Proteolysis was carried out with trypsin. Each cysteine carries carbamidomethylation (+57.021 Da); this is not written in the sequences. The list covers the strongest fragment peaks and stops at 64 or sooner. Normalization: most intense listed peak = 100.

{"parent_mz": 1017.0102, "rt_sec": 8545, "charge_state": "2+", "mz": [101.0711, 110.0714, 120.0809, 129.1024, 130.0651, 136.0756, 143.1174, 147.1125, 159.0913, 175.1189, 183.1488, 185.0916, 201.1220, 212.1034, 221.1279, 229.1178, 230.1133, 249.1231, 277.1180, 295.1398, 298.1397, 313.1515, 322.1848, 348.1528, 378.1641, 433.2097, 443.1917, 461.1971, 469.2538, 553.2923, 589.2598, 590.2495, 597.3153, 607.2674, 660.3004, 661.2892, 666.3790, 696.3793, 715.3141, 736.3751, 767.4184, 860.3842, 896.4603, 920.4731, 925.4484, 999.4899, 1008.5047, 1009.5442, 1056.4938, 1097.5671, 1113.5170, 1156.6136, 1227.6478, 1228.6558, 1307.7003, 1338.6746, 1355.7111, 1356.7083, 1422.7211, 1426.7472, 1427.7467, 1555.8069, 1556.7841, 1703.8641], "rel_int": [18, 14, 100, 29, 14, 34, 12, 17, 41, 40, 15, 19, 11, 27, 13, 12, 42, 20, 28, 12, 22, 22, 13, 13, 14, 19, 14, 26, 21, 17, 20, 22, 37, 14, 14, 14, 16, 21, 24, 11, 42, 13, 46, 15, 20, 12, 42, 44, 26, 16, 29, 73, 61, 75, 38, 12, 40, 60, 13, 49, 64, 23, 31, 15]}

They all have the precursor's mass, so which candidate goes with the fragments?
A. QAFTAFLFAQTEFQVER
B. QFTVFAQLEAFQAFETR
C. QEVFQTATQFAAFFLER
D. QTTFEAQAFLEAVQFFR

(D)
Matching b and y ions: 1 for A, 1 for B, 1 for C and 14 for D.

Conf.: confident, 99%
Fragment annotation:
175.1189  y1
322.1848  y2
469.2538  y3
597.3153  y4
696.3793  y5
767.4184  y6
896.4603  y7
1009.5442  y8
1156.6136  y9
1227.6478  y10
1355.7111  y11
1426.7472  y12
230.1133  b2
607.2674  b5
1338.6746  y11-NH3
212.1034  b2-H2O
313.1515  b3-H2O
461.1971  b4-NH3
589.2598  b5-H2O
590.2495  b5-NH3
660.3004  b6-H2O
661.2892  b6-NH3
860.3842  b8-NH3
101.0711  a1
1008.5047  p-NH3^2
221.1279  int TF-CO
249.1231  int TF
277.1180  int FE
348.1528  int FEA
378.1641  int TFE
120.0809  imm. F
1228.6558  y10 isotope
1356.7083  y11 isotope
1427.7467  y12 isotope
Probably mixed in: ERWENPLMGWASTADPLSNMVLTFSAK (3+, m/z 1017.83): y1 147.1125, y6 666.3790, b5 715.3141, b7 925.4484, b8 1056.4938, y10 1097.5671, b9 1113.5170, y12 1307.7003, y13 1422.7211